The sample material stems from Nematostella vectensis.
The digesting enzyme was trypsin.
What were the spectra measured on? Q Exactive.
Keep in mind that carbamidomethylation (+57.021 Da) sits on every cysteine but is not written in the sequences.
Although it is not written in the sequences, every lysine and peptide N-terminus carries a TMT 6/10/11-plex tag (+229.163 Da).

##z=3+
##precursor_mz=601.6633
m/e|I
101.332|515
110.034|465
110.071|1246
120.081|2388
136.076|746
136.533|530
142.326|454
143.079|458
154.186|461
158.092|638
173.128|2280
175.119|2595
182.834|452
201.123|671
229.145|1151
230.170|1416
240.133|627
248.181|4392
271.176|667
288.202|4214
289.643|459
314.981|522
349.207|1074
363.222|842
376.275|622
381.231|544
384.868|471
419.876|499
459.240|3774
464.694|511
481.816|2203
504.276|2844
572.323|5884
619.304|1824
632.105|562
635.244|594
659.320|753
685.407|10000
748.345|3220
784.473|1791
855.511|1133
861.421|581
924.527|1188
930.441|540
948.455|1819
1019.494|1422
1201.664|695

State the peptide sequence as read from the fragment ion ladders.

The precursor sits at m/z 601.6633 with charge 3+, so the neutral mass is 1801.968 Da.

y ladder from the C-terminus, baseline water + proton = 19.018:
y1 175.119: +156.101 = R
y2 288.202: +113.083 = L/I
y4 504.276: +216.074 = a mass that would fit D + T, or E + S
y5 619.304: +115.028 = D
y6 748.345: +129.041 = E
y7 861.421: +113.076 = L/I
y8 948.455: +87.034 = S
y9 1019.494: +71.039 = A
From: last y ion; to: whole peptide (MH+); difference: 783.48 = a gap of unknown composition

Reading from the N-terminal end, the b series starts at a proton (1.007):
b2 459.240: +458.233 = a mass that would fit D + N, after taking off the terminal +229.16
b3 572.323: +113.083 = L/I
b4 685.407: +113.084 = L/I
b5 784.473: +99.066 = V
b6 855.511: +71.038 = A

Result: <458.233>LLVASLED<216.074>LR, incomplete where a mass is shown. Each L may be isoleucine.

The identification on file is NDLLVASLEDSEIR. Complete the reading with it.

458.233 = [+229.1629]-ND (calculated 458.233)
216.074 = SE (calculated 216.075)
Total: 1801.962 Da calculated, 1801.968 Da from the precursor.

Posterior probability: 99%
Peak identities: 158.092 y1-NH3; 173.128 int(SL-CO); 175.119 y1; 201.123 int(SL); 230.170 whole tag; 271.176 y2-NH3; 288.202 y2; 459.240 b2; 504.276 y4; 572.323 b3; 619.304 y5; 685.407 b4; 748.345 y6; 784.473 b5; 855.511 b6; 861.421 y7; 924.527 b7-H2O; 948.455 y8; 1019.494 y9